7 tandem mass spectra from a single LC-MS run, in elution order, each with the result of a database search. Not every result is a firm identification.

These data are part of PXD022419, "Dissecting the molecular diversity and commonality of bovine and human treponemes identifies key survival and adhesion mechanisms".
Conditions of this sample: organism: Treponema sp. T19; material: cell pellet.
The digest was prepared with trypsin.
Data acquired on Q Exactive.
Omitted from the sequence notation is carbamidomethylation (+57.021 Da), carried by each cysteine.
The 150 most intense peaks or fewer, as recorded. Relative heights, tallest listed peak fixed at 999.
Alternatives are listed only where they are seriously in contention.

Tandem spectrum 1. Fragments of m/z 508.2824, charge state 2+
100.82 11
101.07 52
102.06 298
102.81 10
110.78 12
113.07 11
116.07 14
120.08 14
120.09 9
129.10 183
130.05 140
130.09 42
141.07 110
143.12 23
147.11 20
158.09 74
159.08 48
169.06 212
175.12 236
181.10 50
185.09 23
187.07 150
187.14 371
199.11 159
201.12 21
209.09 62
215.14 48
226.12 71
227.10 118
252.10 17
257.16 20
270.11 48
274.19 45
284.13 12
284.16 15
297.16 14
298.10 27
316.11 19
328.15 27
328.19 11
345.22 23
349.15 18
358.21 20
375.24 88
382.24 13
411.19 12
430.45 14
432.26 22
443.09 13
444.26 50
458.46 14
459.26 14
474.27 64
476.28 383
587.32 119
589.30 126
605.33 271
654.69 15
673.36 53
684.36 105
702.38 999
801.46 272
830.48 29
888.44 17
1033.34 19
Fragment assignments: y1 +R = 175.12, y2 +V = 274.19, y3 +A = 345.22, y4 +E = 474.27, y5 +D = 589.30, y6 +L = 702.38, y7 +K = 830.48, y2-NH3 = 257.16, b2-NH3 = 169.06, b3-NH3 = 297.16, a2 = 158.09, int DEA-H2O = 298.10, int DEA = 316.11, imm(E) = 102.06
ID: ANKLDEAVR - 99%
Matched intensity: 39% | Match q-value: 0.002 | Precursor neutral mass: 1014.550 Da

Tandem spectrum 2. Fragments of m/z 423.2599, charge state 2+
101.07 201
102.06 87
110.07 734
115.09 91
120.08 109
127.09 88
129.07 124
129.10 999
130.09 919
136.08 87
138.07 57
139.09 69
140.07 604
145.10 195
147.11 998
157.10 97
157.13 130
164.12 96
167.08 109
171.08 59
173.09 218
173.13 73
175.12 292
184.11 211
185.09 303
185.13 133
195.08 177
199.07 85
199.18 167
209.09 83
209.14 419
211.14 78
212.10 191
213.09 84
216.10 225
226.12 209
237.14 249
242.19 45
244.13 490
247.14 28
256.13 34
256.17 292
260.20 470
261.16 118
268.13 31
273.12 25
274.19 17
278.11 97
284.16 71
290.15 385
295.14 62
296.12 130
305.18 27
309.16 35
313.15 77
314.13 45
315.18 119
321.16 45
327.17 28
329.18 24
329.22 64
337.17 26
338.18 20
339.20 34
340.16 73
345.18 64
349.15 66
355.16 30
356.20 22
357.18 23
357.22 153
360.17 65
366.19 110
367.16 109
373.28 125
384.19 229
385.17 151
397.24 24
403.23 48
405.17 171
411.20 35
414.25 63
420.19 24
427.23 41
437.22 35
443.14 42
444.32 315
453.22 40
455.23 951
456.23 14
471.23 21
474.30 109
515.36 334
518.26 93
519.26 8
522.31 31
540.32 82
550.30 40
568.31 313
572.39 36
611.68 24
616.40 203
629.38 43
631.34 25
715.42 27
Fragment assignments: y1 +K = 147.11, y2 +I = 260.20, y3 +L = 373.28, y4 +A = 444.32, y5 +A = 515.36, y6 +T = 616.40, y1-H2O = 129.10, y1-NH3 = 130.09, y2-H2O = 242.19, b2-H2O = 212.10, b2-NH3 = 213.09, b3-H2O = 313.15, b3-NH3 = 314.13, b4-H2O = 384.19, b4-NH3 = 385.17, b5-H2O = 455.23, b6-H2O = 568.31, a1 = 101.07, p-H2O^2 = 414.25, int TAA-H2O = 226.12, int TAA = 244.13, int AAL = 256.17, int TTAA = 345.18, int TAAL = 357.22, b5-H2O isotope = 456.23
ID: QTTAALIK - 99%
Matched intensity: 49% | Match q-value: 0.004 | Precursor neutral mass: 844.505 Da

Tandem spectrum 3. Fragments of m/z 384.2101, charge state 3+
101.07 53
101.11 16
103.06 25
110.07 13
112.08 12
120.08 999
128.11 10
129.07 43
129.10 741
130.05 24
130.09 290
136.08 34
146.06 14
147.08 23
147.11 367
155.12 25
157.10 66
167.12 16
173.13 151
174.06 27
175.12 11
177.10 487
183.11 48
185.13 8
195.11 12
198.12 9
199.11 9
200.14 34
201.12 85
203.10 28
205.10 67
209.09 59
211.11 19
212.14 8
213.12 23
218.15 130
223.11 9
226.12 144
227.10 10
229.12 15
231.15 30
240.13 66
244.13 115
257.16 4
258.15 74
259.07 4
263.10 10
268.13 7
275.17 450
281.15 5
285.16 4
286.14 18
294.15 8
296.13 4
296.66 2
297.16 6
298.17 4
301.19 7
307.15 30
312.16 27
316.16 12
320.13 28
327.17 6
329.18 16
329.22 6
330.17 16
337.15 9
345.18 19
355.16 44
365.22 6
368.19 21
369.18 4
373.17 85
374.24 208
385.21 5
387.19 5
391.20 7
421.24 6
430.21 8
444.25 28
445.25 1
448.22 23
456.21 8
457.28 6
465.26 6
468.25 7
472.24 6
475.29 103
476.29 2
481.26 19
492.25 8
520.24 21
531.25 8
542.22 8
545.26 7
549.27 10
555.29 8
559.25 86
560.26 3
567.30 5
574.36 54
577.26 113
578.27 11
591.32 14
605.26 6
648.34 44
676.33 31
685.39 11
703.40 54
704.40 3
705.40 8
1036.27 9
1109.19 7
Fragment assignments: y1 +K = 147.11, y2 +A = 218.15, y3 +G = 275.17, y4 +V = 374.24, y5 +T = 475.29, y6 +V = 574.36, y7 +E = 703.40, b2 +GF = 205.10, b3 +D = 320.13, b4 +K = 448.22, b5 +E = 577.26, b6 +V = 676.33, y1-H2O = 129.10, y1-NH3 = 130.09, y2-H2O = 200.14, y2-NH3 = 201.12, y3-H2O = 257.16, y3-NH3 = 258.15, y5-H2O = 457.28, y7-H2O = 685.39, b4-H2O = 430.21, b5-H2O = 559.25, a2 = 177.10, a5 = 549.27, a6 = 648.34, int GA-CO = 101.07, int GA = 129.07, int VG = 157.10, int EV-H2O = 211.11, int EV = 229.12, int DK = 244.13, int FD = 263.10, int EVT-H2O = 312.16, int TVGA = 329.18, int EVT = 330.17, int DKE-H2O = 355.16, int DKE = 373.17, int FDK = 391.20, int DKEV = 472.24, int FDKE = 520.24, imm(K) = 101.11, imm(F) = 120.08, y5 isotope = 476.29, b5-H2O isotope = 560.26, b5 isotope = 578.27
ID: GFDKEVTVGAK - 99%
Matched intensity: 81% | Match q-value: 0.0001 | Precursor neutral mass: 1149.608 Da

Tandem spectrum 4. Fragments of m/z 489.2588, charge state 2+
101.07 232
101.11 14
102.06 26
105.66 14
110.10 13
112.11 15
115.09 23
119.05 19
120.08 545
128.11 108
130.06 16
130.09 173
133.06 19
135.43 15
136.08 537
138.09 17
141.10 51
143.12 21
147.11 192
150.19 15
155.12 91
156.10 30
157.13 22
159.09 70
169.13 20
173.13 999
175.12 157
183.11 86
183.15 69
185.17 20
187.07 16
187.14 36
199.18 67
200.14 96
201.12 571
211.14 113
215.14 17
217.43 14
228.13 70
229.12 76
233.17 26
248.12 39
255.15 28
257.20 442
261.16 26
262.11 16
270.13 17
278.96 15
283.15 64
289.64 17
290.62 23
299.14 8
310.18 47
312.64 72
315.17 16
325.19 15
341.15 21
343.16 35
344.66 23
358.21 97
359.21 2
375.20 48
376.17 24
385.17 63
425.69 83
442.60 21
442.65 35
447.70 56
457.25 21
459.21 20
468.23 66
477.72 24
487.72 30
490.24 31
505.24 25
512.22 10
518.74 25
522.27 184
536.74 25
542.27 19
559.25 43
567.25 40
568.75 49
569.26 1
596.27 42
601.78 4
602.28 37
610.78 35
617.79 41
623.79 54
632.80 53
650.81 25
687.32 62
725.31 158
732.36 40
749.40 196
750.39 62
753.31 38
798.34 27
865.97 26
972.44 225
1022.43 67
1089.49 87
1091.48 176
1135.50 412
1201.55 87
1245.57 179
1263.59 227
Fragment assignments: y1 +R = 175.12, y3 +AE = 375.20, y4 +F = 522.27, y6 +NL = 749.40, b2 +DI = 229.12, b3 +N = 343.16, y4-NH3 = 505.24, y6-NH3 = 732.36, a2 = 201.12, a3 = 315.17, imm(E) = 102.06, imm(F) = 120.08
ID: DINLFAER - 90%
Matched intensity: 21% | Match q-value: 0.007 | Precursor neutral mass: 976.503 Da

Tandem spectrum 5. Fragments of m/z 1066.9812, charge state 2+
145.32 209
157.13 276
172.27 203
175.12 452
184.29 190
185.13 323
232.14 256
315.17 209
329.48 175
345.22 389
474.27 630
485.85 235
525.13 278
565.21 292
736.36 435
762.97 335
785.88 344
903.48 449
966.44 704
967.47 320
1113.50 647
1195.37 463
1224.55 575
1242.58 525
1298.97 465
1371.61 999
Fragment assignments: y1 +R = 175.12, y2 +G = 232.14, y3 +L = 345.22, y4 +E = 474.27, y6 +FD = 736.36, y8 +TE = 966.44, y10 +EF = 1242.58, y11 +E = 1371.61, b2 +IA = 185.13, y10-H2O = 1224.55, a2 = 157.13
ID: IASTM[+15.9949]NQEEFTEFDELGR - 99%
Matched intensity: 54% | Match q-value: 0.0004 | Precursor neutral mass: 2131.948 Da

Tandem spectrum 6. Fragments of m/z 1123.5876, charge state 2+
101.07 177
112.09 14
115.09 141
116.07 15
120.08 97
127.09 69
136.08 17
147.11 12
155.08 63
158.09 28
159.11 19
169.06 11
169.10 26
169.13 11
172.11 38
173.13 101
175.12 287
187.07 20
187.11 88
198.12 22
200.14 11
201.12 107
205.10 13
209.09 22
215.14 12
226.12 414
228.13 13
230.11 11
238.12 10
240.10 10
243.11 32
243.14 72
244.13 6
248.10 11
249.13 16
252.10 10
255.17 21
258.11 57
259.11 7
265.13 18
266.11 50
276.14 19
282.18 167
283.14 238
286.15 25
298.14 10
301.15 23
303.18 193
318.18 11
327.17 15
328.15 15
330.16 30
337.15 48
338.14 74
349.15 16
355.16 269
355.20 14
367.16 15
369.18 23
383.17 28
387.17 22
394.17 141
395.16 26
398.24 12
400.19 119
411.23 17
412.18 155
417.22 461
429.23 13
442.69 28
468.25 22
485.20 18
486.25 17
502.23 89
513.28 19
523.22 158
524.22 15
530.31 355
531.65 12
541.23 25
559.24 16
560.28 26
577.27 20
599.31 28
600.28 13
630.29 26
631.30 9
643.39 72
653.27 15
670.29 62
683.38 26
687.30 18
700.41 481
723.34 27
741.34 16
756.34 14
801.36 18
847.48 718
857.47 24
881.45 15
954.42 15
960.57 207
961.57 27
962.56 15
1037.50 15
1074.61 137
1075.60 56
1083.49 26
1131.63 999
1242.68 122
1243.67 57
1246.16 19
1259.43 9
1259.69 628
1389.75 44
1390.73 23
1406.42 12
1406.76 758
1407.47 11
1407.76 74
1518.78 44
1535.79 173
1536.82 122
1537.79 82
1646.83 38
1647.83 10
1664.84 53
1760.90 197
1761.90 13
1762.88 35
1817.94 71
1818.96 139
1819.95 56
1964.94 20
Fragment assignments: y1 +R = 175.12, y2 +Q = 303.18, y3 +N = 417.22, y4 +I = 530.31, y5 +L = 643.39, y6 +G = 700.41, y7 +F = 847.48, y8 +I = 960.57, y9 +N = 1074.61, y10 +G = 1131.63, y11 +Q = 1259.69, y12 +F = 1406.76, y13 +E = 1535.79, y15 +PQ = 1760.90, y16 +G = 1817.94, b2 +VS = 187.11, b4 +IE = 429.23, y1-NH3 = 158.09, y2-NH3 = 286.15, y3-NH3 = 400.19, y4-NH3 = 513.28, y6-NH3 = 683.38, y13-NH3 = 1518.78, y14-NH3 = 1646.83, b2-H2O = 169.10, b3-H2O = 282.18, b4-H2O = 411.23, b5-H2O = 468.25, a2 = 159.11, int GP-CO = 127.09, int GP = 155.08, int EG-H2O = 169.06, int SI-CO = 173.13, int EG = 187.07, int PQ-CO = 198.12, int NI-CO = 200.14, int SI = 201.12, int FG = 205.10, int IE-CO = 215.14, int PQ = 226.12, int NI = 228.13, int QE-CO = 230.11, int QE-H2O = 240.10, int NQ = 243.11, int IE = 243.14, int QE = 258.11, int FQ = 276.14, int GPQ = 283.14, int IFG = 318.18, int SIE = 330.16, int PQE-H2O = 337.15, int PQE = 355.16, int EGPQ = 412.18, int PQEF = 502.23, int PQEFQ = 630.29, imm(Q) = 101.07, imm(R-NH3) = 112.09, imm(F) = 120.08, int PQEFQ isotope = 631.30, y8 isotope = 961.57, y12 isotope = 1407.76, y14-NH3 isotope = 1647.83, y15 isotope = 1761.90
ID: VSIEGPQEFQGNIFGLINQR - 99%
Matched intensity: 79% | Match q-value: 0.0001 | Precursor neutral mass: 2245.161 Da

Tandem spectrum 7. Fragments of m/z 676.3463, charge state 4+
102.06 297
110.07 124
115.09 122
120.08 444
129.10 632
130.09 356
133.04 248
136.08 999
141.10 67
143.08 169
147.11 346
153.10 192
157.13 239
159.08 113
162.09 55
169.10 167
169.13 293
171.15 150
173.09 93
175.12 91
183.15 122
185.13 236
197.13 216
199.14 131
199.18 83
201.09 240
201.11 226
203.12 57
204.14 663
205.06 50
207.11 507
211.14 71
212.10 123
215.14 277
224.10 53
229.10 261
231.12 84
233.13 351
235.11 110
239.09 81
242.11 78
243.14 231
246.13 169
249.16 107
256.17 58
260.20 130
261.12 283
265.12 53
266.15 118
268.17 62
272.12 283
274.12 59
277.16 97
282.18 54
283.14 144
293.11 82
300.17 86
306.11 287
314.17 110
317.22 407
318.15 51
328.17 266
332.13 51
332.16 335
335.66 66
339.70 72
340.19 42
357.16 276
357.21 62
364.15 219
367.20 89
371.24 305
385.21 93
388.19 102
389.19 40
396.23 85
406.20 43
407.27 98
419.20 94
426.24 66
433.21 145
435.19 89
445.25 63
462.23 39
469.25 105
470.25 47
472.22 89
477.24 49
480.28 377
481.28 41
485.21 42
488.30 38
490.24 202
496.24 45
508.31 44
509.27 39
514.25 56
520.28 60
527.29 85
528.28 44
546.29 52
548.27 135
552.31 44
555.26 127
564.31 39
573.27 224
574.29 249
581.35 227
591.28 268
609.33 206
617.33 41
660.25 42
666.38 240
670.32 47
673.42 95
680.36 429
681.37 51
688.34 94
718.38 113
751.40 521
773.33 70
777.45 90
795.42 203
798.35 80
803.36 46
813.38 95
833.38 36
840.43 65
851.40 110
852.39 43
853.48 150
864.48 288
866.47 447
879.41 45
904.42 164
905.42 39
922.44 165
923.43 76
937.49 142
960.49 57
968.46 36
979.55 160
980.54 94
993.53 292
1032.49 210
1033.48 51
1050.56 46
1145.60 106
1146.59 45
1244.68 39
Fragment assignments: y1 +K = 147.11, y2 +L = 260.20, y4 +DL = 488.30, y6 +GK = 673.42, y10 = 1145.60, y11 +V = 1244.68, y14^2 +M[+15.9949]VV = 795.42, b2 +SF = 235.11, y1-H2O = 129.10, y1-NH3 = 130.09, a2 = 207.11, imm(E) = 102.06, imm(H) = 110.07, imm(F) = 120.08
ID: SFMGAHGVSAAPM[+15.9949]VVVLDEDGKDLLK - 50%; alternatively SFM[+15.9949]GAHGVSAAPMVVVLDEDGKDLLK - 10%
Too few site-determining ions to place the modification firmly.
Precursor neutral mass: 2701.356 Da
Looks chimeric with: TGM[+15.9949]LATPYAIELAAEYLGK [z=3] - b2 = 159.08, y2 = 204.14, b3 = 306.11, y3 = 317.22, b4 = 419.20, y4 = 480.28, b5 = 490.24, b6 = 591.28, y6 = 680.36, b7 = 688.34, y7 = 751.40, b8 = 851.40, y8 = 864.48, b9 = 922.44, y9 = 993.53